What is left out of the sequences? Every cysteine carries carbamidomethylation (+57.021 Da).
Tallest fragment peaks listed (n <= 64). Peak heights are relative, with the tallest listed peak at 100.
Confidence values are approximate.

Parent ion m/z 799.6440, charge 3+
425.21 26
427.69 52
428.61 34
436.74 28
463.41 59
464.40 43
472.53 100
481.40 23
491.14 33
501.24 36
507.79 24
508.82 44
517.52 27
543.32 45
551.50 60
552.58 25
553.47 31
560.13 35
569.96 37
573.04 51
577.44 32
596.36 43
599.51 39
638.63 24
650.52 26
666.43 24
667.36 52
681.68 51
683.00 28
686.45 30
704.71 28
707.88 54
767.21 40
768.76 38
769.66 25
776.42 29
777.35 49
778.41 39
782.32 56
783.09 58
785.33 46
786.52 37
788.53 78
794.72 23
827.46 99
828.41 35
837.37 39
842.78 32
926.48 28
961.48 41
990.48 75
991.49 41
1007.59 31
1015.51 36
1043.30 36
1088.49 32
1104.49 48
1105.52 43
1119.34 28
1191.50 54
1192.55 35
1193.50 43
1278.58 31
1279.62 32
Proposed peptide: QHM(+15.99)DSSTSAASSSNYCNQM(+15.99)MK (50%); alternatively QHM(+15.99)DSSTSAASSSNYCNQMM(+15.99)K (45%)
Taxon: Bos taurus
Precursor neutral mass: 2395.910 Da
Ions assigned, assuming the first:
| m/z | ion |
|---|---|
| 827.46 | y6+ |
| 990.48 | y7+ |
| 1191.50 | y9+ |
| 667.36 | y5+ |
| 1104.49 | y8+ |
| 1105.52 | y8+ 13C |
| 991.49 | y7+ 13C |
| 961.48 | b9+ |
| 828.41 | y6+ 13C |
| 1192.55 | y9+ 13C |
| 553.47 | y4+ |
| 1278.58 | y10+ |
| 926.48 | y17-H2O++ |
| 704.71 | b14++ |
| 436.74 | b8-H2O++ |
| 425.21 | y3+ |
| 638.63 | b13-H2O++ or b13-NH3++ |
| 507.79 | b10-H2O++ |
| 481.40 | b9++ |

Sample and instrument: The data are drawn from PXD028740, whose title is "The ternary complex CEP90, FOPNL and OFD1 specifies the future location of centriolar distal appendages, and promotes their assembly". Derived from Homo sapiens. Sample conditions: strain: HEK293 Flp-In T-REx; material: centrosome-nucleus complexes; extract: streptavidin pull-down (BioID). Protein digestion was performed with trypsin. Fragmentation by CID; spectra measured on Orbitrap Fusion. Fragment masses are of low resolution, good to about 0.5 m/z.